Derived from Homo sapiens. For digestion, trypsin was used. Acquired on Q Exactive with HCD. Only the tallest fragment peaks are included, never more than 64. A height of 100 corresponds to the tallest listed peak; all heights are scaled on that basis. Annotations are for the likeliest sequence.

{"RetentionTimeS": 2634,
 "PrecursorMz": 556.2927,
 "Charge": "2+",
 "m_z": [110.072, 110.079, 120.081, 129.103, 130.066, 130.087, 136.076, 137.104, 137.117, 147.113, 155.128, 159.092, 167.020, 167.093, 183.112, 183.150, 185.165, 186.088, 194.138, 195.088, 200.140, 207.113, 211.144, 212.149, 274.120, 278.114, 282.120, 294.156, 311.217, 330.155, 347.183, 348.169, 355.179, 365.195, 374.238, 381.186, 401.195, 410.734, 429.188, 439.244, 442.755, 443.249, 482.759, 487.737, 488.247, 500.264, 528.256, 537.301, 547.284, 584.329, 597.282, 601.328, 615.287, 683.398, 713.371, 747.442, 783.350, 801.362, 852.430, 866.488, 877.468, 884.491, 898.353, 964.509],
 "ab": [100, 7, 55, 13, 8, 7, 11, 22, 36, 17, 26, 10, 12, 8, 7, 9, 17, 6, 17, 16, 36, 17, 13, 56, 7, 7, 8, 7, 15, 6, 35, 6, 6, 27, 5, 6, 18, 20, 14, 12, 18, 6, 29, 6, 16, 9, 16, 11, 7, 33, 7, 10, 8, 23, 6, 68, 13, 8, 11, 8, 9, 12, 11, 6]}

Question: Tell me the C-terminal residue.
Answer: Lysine, i.e. K.

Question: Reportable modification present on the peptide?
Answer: Yes. What should be reported: a heavy SILAC label on K10.

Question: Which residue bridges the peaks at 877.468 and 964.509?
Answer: A residue mass of 87.032, that of serine (S), matches the observed gap of 87.041.

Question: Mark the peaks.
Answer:
* 110.072 = Imm-H
* 120.081 = Imm-F
* 137.117 = y1-H2O
* 155.128 = y1
* 159.092 = Imm-W
* 167.093 = internal-GH-CO
* 194.138 = y2-H2O
* 195.088 = internal-GH
* 207.113 = a2
* 212.149 = y2
* 274.120 = b3-H2O
* 282.120 = internal-SGH
* 294.156 = internal-GHV
* 311.217 = y3
* 381.186 = internal-SGHV
* 401.195 = a4
* 410.734 = y7++
* 429.188 = b4
* 439.244 = y8++
* 482.759 = y9++
* 500.264 = a5
* 528.256 = b5
* 547.284 = precursor-H2O++
* 584.329 = y5
* 597.282 = b6-H2O
* 615.287 = b6
* 683.398 = y6
* 783.350 = b7-H2O
* 801.362 = b7
* 877.468 = y8
* 964.509 = y9

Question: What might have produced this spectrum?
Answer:
  FSGHVSWVGK[+8.0142] (very strong, 99%)